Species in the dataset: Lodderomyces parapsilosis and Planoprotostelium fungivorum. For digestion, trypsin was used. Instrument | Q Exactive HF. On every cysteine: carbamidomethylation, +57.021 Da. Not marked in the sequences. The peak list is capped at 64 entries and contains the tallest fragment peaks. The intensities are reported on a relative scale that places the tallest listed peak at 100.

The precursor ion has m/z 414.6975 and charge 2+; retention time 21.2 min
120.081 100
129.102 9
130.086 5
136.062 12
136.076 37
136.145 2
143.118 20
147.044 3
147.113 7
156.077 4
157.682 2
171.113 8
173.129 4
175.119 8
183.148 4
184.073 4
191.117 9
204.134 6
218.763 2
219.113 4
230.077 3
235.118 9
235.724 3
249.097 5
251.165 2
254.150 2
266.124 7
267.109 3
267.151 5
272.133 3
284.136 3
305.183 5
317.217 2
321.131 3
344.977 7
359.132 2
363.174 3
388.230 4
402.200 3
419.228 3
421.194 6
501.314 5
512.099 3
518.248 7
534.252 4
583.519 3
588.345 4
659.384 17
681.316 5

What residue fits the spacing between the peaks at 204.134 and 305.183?
The gap equals 101.049 and corresponds to threonine (T), which has a residue mass of 101.048.

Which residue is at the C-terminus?
K, that is, lysine.

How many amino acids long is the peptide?
Residue count: 7.

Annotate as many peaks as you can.
120.081 (F immonium), 129.102 (y1-H2O), 147.113 (y1), 204.134 (y2), 267.151 (a2), 305.183 (y3), 681.316 (y6), 130.086 (y1-NH3), 534.252 (y5), 419.228 (y4), 402.200 (y4-NH3)

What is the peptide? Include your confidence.
FFDNTGK
Confidence: 0.99
Other contenders: n/a

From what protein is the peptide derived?
X8 domain-containing protein (PROFUN_12155, A0A2P6N8B9, Planoprotostelium fungivorum), residues 27 to 33.

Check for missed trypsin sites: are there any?
Missed sites: 0.

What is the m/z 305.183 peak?
The m/z 305.183 peak is y3, meaning the last 3 residues (TGK), charge 1+.

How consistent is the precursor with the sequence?
With a calculated m/z of 414.6980, the error comes to -1.1 ppm.